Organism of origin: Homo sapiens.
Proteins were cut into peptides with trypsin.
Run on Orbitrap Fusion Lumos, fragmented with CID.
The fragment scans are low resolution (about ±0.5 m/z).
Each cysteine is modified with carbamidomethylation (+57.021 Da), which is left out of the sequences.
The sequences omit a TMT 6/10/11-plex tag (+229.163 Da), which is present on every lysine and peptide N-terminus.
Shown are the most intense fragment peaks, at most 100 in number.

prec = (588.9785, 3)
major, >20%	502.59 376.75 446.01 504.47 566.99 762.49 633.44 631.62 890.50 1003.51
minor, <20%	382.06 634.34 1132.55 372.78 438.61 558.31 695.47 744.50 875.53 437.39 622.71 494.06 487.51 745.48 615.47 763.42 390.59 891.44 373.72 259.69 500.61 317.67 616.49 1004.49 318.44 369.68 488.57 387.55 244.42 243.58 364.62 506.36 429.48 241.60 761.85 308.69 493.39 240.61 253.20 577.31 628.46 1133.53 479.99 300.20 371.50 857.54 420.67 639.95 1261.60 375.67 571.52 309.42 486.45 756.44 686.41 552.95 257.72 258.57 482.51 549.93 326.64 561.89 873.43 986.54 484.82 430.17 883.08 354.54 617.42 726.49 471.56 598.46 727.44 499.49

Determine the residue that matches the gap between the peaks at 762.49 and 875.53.
The gap amounts to 113.04; the matching residue is leucine or isoleucine (L/I) at residue mass 113.08.

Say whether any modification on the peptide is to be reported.
Yes, this peptide carries oxidation on M1.

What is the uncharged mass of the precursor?
The value is 1763.914 Da, the product of (m/z − 1.00728) and 3.

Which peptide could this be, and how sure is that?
{"M(ox)EQQQLEEQK": "confident, 99%"}

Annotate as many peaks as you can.
y4-H2O 2+ or b4-H2O 2+ at 372.78 | y4 2+ or b4 2+ at 382.06 | y5 2+ at 438.61 | b5 2+ at 446.01 | y6 2+ or b6 2+ at 502.59 | y2 at 504.47 | b2 at 506.36 | b7 2+ at 566.99 | y3-H2O at 615.47 | b8 2+ at 631.62 | y3 at 633.44 | y4-H2O or b4-H2O at 744.50 | y4 at 762.49 | y4 M+1 at 763.42 | y5-H2O at 857.54 | y5 at 875.53 | b5 at 890.50 | b5 M+1 at 891.44 | b6 or y6 at 1003.51 | b7 at 1132.55 | b7 M+1 at 1133.53 | b8 at 1261.60